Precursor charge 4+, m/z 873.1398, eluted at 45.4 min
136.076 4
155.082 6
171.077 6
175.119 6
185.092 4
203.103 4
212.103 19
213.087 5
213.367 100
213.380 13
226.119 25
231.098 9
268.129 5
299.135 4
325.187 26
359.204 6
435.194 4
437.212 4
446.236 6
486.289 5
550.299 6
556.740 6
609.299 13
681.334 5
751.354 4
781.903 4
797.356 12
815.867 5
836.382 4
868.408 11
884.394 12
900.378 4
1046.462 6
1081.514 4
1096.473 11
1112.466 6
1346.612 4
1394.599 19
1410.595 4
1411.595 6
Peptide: TEPGIGPEGNM(+15.99)STGAPQPNLMPSNPDSGMYSPSR (confidence 0.50); TEPGIGPEGNMSTGAPQPNLM(+15.99)PSNPDSGMYSPSR (confidence 0.40)
Taxon: Homo sapiens
Precursor neutral mass: 3488.530 Da
Annotation, assuming the first: 325.187 -> internal PNL, 226.119 -> internal GAP, 1394.599 -> y13, 609.299 -> y5, 884.394 -> y8, 797.356 -> y7, 1096.473 -> y10, 231.098 -> b2, 446.236 -> y4, 550.299 -> internal PQPNL, 175.119 -> y1, 359.204 -> y3, 681.334 -> internal PQPNLM, 213.087 -> b2-18, 136.076 -> immonium Y, 437.212 -> internal PQPN, 1410.595 -> y27-18^2, 203.103 -> a2, 299.135 -> internal PSN

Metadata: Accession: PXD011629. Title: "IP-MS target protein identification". Sample conditions: material: SDS-PAGE gel band of immunoprecipitate; treatment: immunoprecipitation with monoclonal antibody; extract: antibody pull-down, in-gel digest. Proteolytic enzyme: trypsin. Peptide fragmentation: HCD.